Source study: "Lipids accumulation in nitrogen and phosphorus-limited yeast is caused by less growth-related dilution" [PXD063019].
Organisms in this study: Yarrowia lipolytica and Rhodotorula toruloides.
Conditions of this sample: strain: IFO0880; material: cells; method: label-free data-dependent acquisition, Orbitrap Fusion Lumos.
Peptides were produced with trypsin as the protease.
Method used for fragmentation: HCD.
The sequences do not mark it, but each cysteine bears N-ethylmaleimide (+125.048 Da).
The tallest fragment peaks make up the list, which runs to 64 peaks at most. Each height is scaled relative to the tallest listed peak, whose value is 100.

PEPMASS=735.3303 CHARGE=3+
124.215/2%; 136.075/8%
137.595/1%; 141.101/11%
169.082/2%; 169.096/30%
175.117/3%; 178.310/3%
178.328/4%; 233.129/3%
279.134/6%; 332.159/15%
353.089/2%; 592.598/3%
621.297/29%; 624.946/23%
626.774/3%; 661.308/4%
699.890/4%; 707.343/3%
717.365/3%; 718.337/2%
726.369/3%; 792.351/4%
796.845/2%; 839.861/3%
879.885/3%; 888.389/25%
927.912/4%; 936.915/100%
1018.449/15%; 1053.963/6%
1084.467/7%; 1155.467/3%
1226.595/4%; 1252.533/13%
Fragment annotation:
ion	m/z
y1	175.12
y5	621.30
y9	1084.47
y15^2	839.86
y16^2	888.39
y17^2	936.92
y17^3	624.95
y18^2	1018.45
y19^2	1053.96
b2	169.10
b3	332.16
b15^2	792.35
y17-H2O^2	927.91
a2	141.10
imm(Y)	136.08
Assignment: PAYPPSGQGHQGYQDPFSDR, probability 90%
PTMs: none; Formula: C97H134N28O32; Calculated mass: 2202.9719 Da; Error: -1.3 ppm; Backbone bonds with an ion: 8 of 19; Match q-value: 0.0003; Measured neutral mass: 2202.969 Da